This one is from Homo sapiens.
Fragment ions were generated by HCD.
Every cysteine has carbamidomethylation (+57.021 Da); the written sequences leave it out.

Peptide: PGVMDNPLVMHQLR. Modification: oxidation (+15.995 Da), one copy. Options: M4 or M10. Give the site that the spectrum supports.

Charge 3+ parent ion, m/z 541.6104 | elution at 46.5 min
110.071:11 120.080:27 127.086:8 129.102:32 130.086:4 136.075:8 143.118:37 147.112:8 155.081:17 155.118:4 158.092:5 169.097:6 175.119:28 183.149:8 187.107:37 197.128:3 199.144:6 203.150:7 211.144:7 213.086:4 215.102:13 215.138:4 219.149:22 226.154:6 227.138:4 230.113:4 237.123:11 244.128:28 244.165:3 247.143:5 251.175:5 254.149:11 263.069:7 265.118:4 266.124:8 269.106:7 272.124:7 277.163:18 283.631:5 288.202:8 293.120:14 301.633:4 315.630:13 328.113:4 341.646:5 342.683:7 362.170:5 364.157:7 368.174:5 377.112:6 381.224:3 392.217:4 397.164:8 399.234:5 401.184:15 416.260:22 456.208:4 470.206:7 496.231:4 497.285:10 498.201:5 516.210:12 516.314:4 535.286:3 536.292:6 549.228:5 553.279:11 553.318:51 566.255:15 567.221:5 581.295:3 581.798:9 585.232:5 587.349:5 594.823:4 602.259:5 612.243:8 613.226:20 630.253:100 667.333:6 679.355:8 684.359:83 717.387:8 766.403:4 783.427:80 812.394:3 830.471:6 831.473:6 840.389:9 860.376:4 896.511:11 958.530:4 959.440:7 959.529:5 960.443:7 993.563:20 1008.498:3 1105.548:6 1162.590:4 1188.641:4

b6 at 630.253, y5 at 684.359 and y6 at 783.427 can be matched with the modification on M4, but not with it on M10. Site assignment: M4 (PGVM[Oxidation]DNPLVMHQLR).

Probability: 99%
Fragment matches: 630.253 (b6); 684.359 (y5); 783.427 (y6); 553.318 (y4); 175.119 (y1); 416.260 (y3); 993.563 (y8); 613.226 (b6-NH3); 277.163 (y4++); 155.081 (b2); 566.255 (b6-CH4SO); 401.184 (b4); 516.210 (b5); 896.511 (y7); 110.071 (Imm-H); 254.149 (b3); 497.285 (y8++); 840.389 (b8); 127.086 (a2); 288.202 (y2); 183.149 (int. PL-CO); 266.124 (int. HQ); 397.164 (int. MHQ); 612.243 (b6-H2O); 342.683 (y5++); 269.106 (int. MH); 211.144 (int. PL); 263.069 (int. M[Oxidation]D); 536.292 (y4-NH3); 226.154 (a3); 667.333 (y5-NH3); 377.112 (int. M[Oxidation]DN); 368.174 (int. VMH); 602.259 (a6); 399.234 (y3-NH3); 498.201 (b5-H2O); 158.092 (y1-NH3); 766.403 (y6-NH3); 496.231 (int. VMHQ); 392.217 (y6++); 812.394 (a8)